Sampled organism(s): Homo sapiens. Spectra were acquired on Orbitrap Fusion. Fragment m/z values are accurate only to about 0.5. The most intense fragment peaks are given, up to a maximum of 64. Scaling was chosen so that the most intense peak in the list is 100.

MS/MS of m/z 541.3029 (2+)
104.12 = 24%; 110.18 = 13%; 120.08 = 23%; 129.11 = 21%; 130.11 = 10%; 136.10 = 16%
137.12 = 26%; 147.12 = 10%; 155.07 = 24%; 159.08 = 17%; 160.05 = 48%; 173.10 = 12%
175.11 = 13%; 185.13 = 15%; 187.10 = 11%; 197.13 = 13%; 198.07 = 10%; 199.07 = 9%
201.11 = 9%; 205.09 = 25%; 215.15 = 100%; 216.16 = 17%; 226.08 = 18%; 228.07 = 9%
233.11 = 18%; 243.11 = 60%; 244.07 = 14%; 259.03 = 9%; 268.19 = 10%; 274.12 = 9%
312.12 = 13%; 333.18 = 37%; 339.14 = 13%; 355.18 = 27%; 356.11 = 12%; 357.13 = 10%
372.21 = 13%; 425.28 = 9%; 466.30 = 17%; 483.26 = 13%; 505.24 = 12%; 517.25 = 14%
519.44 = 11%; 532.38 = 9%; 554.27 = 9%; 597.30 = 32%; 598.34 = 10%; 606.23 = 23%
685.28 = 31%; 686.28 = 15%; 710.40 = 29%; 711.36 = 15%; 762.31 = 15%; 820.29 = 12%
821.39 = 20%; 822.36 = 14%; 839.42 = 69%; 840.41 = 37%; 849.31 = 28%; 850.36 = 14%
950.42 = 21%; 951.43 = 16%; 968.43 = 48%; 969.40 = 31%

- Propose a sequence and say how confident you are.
  IEELNQSLK[Label:13C(6)15N(2)]
Confidence: 99%
Also possible: none close

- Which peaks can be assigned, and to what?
  m/z 137.12: y1-H2O
m/z 155.07: y1
m/z 215.15: a2
m/z 243.11: b2
m/z 268.19: y2
m/z 355.18: y3
m/z 372.21: b3
m/z 483.26: y4
m/z 532.38: parent-H2O 2+
m/z 597.30: y5
m/z 598.34: y5 M+1
m/z 710.40: y6
m/z 711.36: y6 M+1
m/z 821.39: y7-H2O
m/z 839.42: y7
m/z 840.41: y7 M+1
m/z 950.42: y8-H2O
m/z 968.43: y8
m/z 969.40: y8 M+1

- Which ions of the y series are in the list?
  y1, y2, y3, y4, y5, y6, y7 and y8.

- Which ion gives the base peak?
  The peak at m/z 215.15 comes from a2, that is, the first 2 residues (IE), charge 1+, minus CO.

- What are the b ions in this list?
  b2 and b3.

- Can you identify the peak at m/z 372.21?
  The signal at m/z 372.21 corresponds to b3, namely the first 3 residues (IEE), charge 1+.